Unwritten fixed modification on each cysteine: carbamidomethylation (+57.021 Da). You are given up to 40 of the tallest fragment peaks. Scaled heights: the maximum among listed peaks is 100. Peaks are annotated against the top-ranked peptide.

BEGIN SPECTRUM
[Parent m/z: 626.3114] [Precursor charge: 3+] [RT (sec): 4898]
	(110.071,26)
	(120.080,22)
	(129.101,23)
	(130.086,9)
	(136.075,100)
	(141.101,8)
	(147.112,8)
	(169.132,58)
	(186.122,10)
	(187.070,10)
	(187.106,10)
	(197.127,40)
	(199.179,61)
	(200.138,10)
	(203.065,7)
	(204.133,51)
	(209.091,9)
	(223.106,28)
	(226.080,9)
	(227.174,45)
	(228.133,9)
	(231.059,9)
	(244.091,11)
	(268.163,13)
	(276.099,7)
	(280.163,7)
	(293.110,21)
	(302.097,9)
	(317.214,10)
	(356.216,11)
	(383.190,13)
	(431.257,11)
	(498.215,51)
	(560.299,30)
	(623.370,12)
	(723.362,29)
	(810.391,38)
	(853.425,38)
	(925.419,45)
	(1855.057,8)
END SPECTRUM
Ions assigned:
- 129.10: y(1)-H2O
- 130.09: y(1)-NH3
- 136.08: imm(Y)
- 147.11: y(1)
- 169.13: int(PV-CO)
- 186.12: y(2)-H2O
- 187.07: int(AD)
- 187.11: y(2)-NH3
- 197.13: int(PV)
- 199.18: a(2)
- 200.14: int(NI-CO)
- 203.07: int(DS)
- 204.13: y(2)
- 226.08: int(EN-H2O)
- 227.17: b(2)
- 228.13: int(NI)
- 231.06: int(DD)
- 244.09: int(EN)
- 268.16: int(PVA)
- 293.11: int(YE)
- 302.10: int(ADD)
- 317.21: y(3)
- 356.22: b(3)
- 383.19: int(PVAD)
- 431.26: y(4)
- 498.22: int(PVADD)
- 560.30: y(5)
- 623.37: b(6)
- 723.36: y(6)
- 810.39: y(7)
- 853.43: b(8)
- 925.42: y(8)
Best candidate: ILEPVADDVDSYENIGK (confidence 0.99)
Chemical formula: C82H129N19O31
Calculated monoisotopic mass: 1875.9102 Da
Precursor mass error: +1.2 ppm
Backbone bonds with an ion: 12 of 16
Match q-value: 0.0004
From protein: Lon protease homolog, mitochondrial (Bma-lonp-1, A0A0K0IZJ4)
Position in protein: 209-225
Taxon: Brugia malayi
Residues whose order the peaks leave open: P4-A6

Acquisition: Species of origin: Brugia malayi. Sample conditions: material: whole worms; time: adult female; treatment: PNGase F deglycosylation in 18O water; extract: total tryptic peptides (no enrichment). Enzyme: trypsin. Fragmentation was carried out by HCD, with Q Exactive as the instrument.